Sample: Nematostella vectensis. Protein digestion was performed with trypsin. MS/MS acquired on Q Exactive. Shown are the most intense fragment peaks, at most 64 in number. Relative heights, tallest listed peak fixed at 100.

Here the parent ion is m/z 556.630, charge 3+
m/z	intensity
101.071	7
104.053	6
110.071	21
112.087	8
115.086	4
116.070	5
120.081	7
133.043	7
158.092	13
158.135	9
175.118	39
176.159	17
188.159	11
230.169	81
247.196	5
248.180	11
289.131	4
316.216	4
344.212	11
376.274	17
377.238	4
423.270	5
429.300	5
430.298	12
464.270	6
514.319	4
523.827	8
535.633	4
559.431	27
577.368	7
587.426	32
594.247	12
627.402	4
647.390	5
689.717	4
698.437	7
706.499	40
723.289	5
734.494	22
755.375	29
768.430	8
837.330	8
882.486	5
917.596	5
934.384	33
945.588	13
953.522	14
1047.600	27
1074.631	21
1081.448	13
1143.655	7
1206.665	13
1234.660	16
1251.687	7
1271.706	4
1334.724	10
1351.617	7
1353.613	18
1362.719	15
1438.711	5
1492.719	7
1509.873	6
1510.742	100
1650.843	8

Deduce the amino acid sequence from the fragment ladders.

Converting the precursor at m/z 556.630 (3+) to neutral mass gives 1666.868 Da.

y-ion ladder, read starting at the C-terminus, from H2O plus a proton (19.018):
y1 175.118: +156.100 = R
y(n) 594.247: +419.129 = residues not identified by this step
y(n) 723.289: +129.042 = E
y(n) 837.330: +114.041 = N
y(n) 934.384: +97.054 = P
y(n) 1081.448: +147.064 = F
Final y -> MH+: 586.43 = K(+229.16) with the terminal +229.16

Beginning at a proton (1.007), read the b ions from the N-terminus:
b1 587.426: +586.419 = K(+229.16) with the terminal +229.16
b2 734.494: +147.068 = F
b4 945.588: +211.094 = tentatively N + P, order unknown
b5 1074.631: +129.043 = E
b6 1234.660: +160.029 = C(+57.02)
b7 1362.719: +128.059 = Q
Difference between MH+ less water and the last b ion: 287.15 = tentatively M + R, or T + W, order unknown

From b 1362.719, y 175.118 and the neutral mass: 131.05 = M

(+229.16)-K(+229.16)FPNEC(+57.02)QMR is the matched peptide, and its calculated mass is 1666.869 Da.

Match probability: 99%
Assignments: 101.071 is immonium Q; 104.053 is immonium M; 112.087 is immonium R-17; 120.081 is immonium F; 133.043 is immonium C(cam); 158.092 is y1-17; 175.118 is y1; 230.169 is cleaved tag; 289.131 is y2-17; 559.431 is a1; 587.426 is b1; 594.247 is y4; 706.499 is a2; 723.289 is y5; 734.494 is b2; 837.330 is y6; 917.596 is a4; 934.384 is y7; 945.588 is b4; 1074.631 is b5; 1081.448 is y8; 1206.665 is a6; 1234.660 is b6; 1334.724 is a7; 1362.719 is b7